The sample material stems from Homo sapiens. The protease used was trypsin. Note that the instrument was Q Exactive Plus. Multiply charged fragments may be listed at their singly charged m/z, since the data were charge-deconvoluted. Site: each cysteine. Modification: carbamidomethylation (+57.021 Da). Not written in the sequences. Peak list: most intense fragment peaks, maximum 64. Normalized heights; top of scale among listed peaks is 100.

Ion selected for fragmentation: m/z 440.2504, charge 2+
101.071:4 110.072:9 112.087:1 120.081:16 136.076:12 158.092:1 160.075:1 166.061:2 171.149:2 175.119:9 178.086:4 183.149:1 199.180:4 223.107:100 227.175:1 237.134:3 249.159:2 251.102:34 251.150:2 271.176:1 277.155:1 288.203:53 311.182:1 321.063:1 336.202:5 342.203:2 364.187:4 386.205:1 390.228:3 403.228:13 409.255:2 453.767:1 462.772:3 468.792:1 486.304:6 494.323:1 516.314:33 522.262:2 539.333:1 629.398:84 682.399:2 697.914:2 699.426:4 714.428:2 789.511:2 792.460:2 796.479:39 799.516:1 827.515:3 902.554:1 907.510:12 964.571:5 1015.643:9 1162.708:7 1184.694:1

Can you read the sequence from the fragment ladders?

The precursor is at m/z 440.2504, its charge is 2+, and its neutral mass is 878.486 Da.

y ions in order from the C-terminus, measured from water plus a proton (19.018):
y1 175.119: +156.101 = R
y2 288.203: +113.084 = L/I
y3 403.228: +115.025 = D
y4 516.314: +113.086 = L/I
y5 629.398: +113.084 = L/I
y6 792.460: +163.062 = Y
Gap from the last y ion to MH+: 87.03 = S

b ladder as read from the N-terminus, with a proton (1.007) as the base:
b2 251.102: +250.095 = a gap that could be S + Y
b3 364.187: +113.085 = L/I

SYLLDLR matches; calculated mass 878.486 Da. The mass differences alone cannot distinguish L from I.

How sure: confident
Labelled peaks:
ion	m/z
y1	175.12
y2	288.20
y3	403.23
y4	516.31
y5	629.40
y6	792.46
b2	251.10
b3	364.19
y1-NH3	158.09
y2-NH3	271.18
y3-NH3	386.21
a2	223.11
int(LL-CO)	199.18
int(LL)	227.18
int(YL-CO)	249.16
int(YL)	277.16
int(LLD)	342.20
immonium R-NH3	112.09
immonium Y	136.08